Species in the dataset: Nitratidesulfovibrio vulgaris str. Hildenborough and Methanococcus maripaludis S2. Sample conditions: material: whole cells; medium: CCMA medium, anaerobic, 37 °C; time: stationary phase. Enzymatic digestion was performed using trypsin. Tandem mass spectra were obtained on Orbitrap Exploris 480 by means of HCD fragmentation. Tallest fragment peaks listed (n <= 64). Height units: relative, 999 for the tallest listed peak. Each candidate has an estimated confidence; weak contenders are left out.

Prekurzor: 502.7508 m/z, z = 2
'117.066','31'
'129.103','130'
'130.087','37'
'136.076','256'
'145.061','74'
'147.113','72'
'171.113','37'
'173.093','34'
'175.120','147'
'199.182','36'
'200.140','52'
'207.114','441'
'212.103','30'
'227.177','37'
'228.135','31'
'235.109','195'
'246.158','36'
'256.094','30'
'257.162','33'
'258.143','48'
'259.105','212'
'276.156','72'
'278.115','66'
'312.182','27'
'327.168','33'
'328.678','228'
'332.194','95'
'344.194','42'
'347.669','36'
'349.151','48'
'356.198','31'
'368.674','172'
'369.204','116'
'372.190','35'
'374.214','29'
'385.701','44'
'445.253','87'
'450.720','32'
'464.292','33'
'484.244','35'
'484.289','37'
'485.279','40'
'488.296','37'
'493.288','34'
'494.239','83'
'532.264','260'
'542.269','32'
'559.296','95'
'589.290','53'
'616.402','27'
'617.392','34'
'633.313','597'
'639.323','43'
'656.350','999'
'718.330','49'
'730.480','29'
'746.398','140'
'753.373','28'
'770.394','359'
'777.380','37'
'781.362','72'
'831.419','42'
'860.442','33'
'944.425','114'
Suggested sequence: SGNITYGHR
Certainty: 98%
PTMs: none; Elemental formula: C42H65N15O14; Monoisotopic mass: 1003.4835 Da; Bonds covered: 7 of 8; Species: Nitratidesulfovibrio vulgaris; Observed mass: 1003.487 Da
What each peak is: 175.120 = y1 | 312.182 = y2 | 369.204 = y3 | 532.264 = y4 | 633.313 = y5 | 746.398 = y6 | 860.442 = y7 | 145.061 = b2 | 259.105 = b3 | 372.190 = b4 | 450.720 = y8-NH3++ | 117.066 = a2 | 344.194 = a4 | 494.239 = precursor-NH3++ | 136.076 = imm. Y
Further peaks fit a co-eluting peptide: AYNPNAQAR, 2+, precursor 502.75. Ions: 235.109 = b2 | 246.158 = y2 | 349.151 = b3 | 374.214 = y3 | 445.253 = y4 | 559.296 = y5 | 656.350 = y6 | 770.394 = y7